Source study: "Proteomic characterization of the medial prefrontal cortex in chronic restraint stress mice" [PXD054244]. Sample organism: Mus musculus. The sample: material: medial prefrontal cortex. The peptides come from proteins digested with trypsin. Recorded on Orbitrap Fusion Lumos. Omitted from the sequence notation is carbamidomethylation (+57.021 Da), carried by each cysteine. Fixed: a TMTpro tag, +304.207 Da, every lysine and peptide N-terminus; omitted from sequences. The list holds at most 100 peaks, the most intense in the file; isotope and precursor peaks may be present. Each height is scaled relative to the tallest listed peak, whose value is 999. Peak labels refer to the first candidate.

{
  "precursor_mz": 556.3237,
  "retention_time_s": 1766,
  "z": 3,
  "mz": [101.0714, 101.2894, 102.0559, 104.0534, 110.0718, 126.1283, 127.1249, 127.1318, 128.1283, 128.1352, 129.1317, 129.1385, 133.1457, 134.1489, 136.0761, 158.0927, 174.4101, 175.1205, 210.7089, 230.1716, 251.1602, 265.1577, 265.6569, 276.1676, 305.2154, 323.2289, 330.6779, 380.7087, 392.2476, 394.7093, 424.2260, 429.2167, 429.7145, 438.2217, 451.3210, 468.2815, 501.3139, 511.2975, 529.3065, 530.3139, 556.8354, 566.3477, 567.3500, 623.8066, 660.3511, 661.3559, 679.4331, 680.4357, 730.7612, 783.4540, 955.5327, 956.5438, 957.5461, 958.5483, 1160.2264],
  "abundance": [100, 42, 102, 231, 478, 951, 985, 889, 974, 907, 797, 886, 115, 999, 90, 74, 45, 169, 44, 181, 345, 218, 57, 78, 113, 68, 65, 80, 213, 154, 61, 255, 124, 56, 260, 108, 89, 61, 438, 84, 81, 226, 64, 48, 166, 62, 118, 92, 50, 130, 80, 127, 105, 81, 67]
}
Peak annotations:
- y1, 451.32
- y2, 566.35
- y3, 679.43
- b1, 392.25
- b2, 529.31
- b2++, 265.16
- b3, 660.35
- b3++, 330.68
- b4++, 394.71
- b5++, 438.22
- b2-H2O, 511.30
- b5-H2O++, 429.22
- a2, 501.31
- imm. Q, 101.07
- imm. M, 104.05
- imm. H, 110.07
- whole tag, 305.22
- reporter ion, 126.13
- reporter ion, 127.12
- reporter ion, 127.13
- reporter ion, 128.13
- reporter ion, 128.14
- reporter ion, 129.13
- reporter ion, 129.14
- reporter ion, 133.15
- reporter ion, 134.15
- b2++ M+1, 265.66
- b5-H2O++ M+1, 429.71
- b2 M+1, 530.31
- y2 M+1, 567.35
- b3 M+1, 661.36
- y3 M+1, 680.44
Match: SHMQSIIDK
P(correct): 99%
Not ruled out: -
Modifications: only the fixed ones; Elemental formula: C60[13C]14H125N15[15N]4O21S; Mass error: +7.4 ppm; Explained intensity: 83%; Bonds covered: 8 of 8; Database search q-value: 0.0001; Neutral mass: 1665.949 Da